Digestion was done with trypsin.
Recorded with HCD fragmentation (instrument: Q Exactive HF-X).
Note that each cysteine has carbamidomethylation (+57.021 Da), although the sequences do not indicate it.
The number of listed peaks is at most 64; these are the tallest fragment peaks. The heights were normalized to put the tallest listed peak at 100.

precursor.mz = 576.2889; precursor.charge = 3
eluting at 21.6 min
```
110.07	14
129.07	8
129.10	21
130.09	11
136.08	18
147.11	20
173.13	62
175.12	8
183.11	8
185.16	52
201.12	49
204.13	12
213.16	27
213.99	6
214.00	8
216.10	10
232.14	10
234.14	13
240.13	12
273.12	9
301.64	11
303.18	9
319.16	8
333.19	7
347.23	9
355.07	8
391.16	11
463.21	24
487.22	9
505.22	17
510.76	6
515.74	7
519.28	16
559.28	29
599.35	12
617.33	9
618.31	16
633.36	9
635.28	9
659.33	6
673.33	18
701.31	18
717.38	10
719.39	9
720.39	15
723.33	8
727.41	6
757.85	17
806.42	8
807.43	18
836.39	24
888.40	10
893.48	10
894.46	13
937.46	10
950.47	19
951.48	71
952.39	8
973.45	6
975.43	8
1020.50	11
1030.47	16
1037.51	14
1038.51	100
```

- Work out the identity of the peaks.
  175.12 y1 +R; 232.14 y2 +G; 333.19 y3 +T; 559.28 y5 +PE; 673.33 y6 +N; 836.39 y7 +Y; 973.45 y8 +H; 487.22 y8^2; 1030.47 y9 +G; 515.74 y9^2; 701.31 y12^2 +NEQ; 757.85 y13^2 +I; 213.16 b2 +VL; 635.28 y11-18^2; 1037.51 b9-17; 185.16 a2; 110.07 imm(H); 136.08 imm(Y)

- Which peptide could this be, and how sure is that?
  VLINEQGHYNPETGR
How sure: confident, 99%
Also possible: none
Likely also present: ISGSSSLGDISK/2 at m/z 575.80, with 147.11 y1; 201.12 b2; 234.14 y2; 347.23 y3; 519.28 y5; 719.39 y7; 806.42 y8; 950.47 y10